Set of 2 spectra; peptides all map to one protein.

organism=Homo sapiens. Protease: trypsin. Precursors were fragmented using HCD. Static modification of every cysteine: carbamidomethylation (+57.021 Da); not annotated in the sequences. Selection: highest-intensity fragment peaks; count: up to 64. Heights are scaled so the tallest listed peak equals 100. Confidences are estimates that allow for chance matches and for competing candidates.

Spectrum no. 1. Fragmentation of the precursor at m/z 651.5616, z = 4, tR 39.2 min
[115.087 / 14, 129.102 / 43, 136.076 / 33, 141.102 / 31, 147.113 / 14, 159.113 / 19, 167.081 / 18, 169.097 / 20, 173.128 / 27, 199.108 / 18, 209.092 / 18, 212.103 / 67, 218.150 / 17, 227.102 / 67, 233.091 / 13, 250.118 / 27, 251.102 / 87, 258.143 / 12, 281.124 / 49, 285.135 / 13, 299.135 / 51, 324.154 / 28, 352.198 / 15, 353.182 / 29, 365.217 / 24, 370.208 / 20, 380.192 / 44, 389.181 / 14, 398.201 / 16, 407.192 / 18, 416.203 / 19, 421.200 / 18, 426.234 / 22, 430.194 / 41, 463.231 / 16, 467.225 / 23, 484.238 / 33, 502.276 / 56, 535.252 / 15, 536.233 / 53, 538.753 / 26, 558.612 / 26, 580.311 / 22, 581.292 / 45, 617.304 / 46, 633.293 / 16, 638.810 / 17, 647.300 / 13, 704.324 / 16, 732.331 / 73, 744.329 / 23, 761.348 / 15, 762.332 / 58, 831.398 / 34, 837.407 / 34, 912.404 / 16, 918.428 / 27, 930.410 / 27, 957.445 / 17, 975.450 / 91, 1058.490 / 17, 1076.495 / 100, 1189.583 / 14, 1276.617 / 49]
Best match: N(deam)YKEPEPAPNSVSITGSVDDHFAK
Chance of being right: 0.99
Assignments:
[115.087 / 14 ?, 129.102 / 43 y1-H2O, 136.076 / 33 immonium Y, 141.102 / 31 int(PA-CO), 147.113 / 14 y1, 159.113 / 19 ?, 167.081 / 18 ?, 169.097 / 20 int(PA), 173.128 / 27 ?, 199.108 / 18 int(EP-CO), 209.092 / 18 int(EP-H2O), 212.103 / 67 int(PN), 218.150 / 17 y2, 227.102 / 67 int(EP), 233.091 / 13 ?, 250.118 / 27 ?, 251.102 / 87 a2, 258.143 / 12 int(KE), 281.124 / 49 int(PNS-H2O), 285.135 / 13 int(HF), 299.135 / 51 int(PNS), 324.154 / 28 int(PEP), 352.198 / 15 ?, 353.182 / 29 ?, 365.217 / 24 y3, 370.208 / 20 ?, 380.192 / 44 int(PAPN), 389.181 / 14 b3-H2O, 398.201 / 16 int(PNSV), 407.192 / 18 b3, 416.203 / 19 y7^2+, 421.200 / 18 ?, 426.234 / 22 ?, 430.194 / 41 b7^2+, 463.231 / 16 ?, 467.225 / 23 int(PAPNS), 484.238 / 33 int(KEPE), 502.276 / 56 y4, 535.252 / 15 ?, 536.233 / 53 b4, 538.753 / 26 y10^2+, 558.612 / 26 y16^3+, 580.311 / 22 ?, 581.292 / 45 ?, 617.304 / 46 y5, 633.293 / 16 b5, 638.810 / 17 y12^2+, 647.300 / 13 precursor-NH3^4+, 704.324 / 16 ?, 732.331 / 73 y6, 744.329 / 23 ?, 761.348 / 15 ?, 762.332 / 58 b6, 831.398 / 34 y7, 837.407 / 34 y16^2+, 912.404 / 16 b8-H2O, 918.428 / 27 y8, 930.410 / 27 b8, 957.445 / 17 y9-H2O, 975.450 / 91 y9, 1058.490 / 17 y10-H2O, 1076.495 / 100 y10, 1189.583 / 14 y11, 1276.617 / 49 y12]

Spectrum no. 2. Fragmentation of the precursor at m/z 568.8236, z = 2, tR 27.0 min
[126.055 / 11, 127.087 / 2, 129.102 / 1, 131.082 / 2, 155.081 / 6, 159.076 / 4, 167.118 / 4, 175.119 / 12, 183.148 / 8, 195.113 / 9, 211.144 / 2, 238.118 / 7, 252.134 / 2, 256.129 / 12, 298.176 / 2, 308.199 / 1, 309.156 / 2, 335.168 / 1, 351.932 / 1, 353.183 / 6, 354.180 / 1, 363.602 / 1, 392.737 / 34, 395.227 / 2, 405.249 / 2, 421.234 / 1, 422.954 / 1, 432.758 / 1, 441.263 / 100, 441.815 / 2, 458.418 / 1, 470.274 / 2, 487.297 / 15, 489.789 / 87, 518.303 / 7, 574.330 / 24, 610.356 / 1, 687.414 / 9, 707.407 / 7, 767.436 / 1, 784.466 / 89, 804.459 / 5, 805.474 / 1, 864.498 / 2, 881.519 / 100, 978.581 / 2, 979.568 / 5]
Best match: TGPPPISPSKR
Chance of being right: 0.99
Assignments:
[126.055 / 11 ?, 127.087 / 2 int(GP-CO), 129.102 / 1 ?, 131.082 / 2 a2, 155.081 / 6 int(GP), 159.076 / 4 b2, 167.118 / 4 int(PP-CO), 175.119 / 12 y1, 183.148 / 8 int(PI-CO), 195.113 / 9 int(PP), 211.144 / 2 int(PI), 238.118 / 7 b3-H2O, 252.134 / 2 int(GPP), 256.129 / 12 b3, 298.176 / 2 int(PIS), 308.199 / 1 int(PPI), 309.156 / 2 ?, 335.168 / 1 b4-H2O, 351.932 / 1 ?, 353.183 / 6 b4, 354.180 / 1 ?, 363.602 / 1 ?, 392.737 / 34 y7^2+, 395.227 / 2 int(PPIS), 405.249 / 2 int(PPPI), 421.234 / 1 ?, 422.954 / 1 ?, 432.758 / 1 ?, 441.263 / 100 y8^2+, 441.815 / 2 ?, 458.418 / 1 ?, 470.274 / 2 y4-NH3, 487.297 / 15 y4, 489.789 / 87 y9^2+, 518.303 / 7 y10^2+, 574.330 / 24 y5, 610.356 / 1 int(PISPSK), 687.414 / 9 y6, 707.407 / 7 ?, 767.436 / 1 y7-NH3, 784.466 / 89 y7, 804.459 / 5 ?, 805.474 / 1 ?, 864.498 / 2 y8-NH3, 881.519 / 100 y8, 978.581 / 2 ?, 979.568 / 5 ?]

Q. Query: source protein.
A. Transcription cofactor vestigial-like protein 4 (VGLL4, Q14135).

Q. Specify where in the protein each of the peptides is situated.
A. TGPPPISPSKR (46-56), NYKEPEPAPNSVSITGSVDDHFAK (220-243).

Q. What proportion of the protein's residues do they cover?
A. Covered residues: 35/290 (12%).